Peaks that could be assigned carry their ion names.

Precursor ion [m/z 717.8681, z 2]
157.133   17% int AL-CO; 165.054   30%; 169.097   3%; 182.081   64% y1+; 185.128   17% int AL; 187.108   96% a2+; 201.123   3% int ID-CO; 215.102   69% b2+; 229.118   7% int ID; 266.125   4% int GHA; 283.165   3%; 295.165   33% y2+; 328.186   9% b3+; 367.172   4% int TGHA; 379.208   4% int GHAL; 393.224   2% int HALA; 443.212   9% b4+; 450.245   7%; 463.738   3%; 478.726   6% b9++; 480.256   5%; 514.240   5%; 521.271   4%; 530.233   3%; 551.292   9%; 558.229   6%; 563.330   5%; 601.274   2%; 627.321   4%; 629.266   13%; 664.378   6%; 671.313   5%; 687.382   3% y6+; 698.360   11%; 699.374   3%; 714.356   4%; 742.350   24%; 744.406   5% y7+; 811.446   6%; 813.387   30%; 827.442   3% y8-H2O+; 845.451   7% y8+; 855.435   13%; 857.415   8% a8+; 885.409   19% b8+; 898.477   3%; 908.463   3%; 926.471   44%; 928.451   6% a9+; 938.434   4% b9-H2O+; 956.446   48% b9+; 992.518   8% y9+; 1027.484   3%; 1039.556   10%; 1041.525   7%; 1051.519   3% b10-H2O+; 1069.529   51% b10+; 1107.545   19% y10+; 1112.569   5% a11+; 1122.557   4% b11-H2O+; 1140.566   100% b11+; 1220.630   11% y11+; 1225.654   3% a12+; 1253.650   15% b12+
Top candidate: DVIDFTGHALALY
Confidence: 99%
Calculated monoisotopic mass: 1433.7191 Da | Observed mass: 1433.722 Da

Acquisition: The sample was obtained from Homo sapiens. The workflow contained no protease digestion step. The fragmentation method was HCD, and the measurements were made on Q Exactive.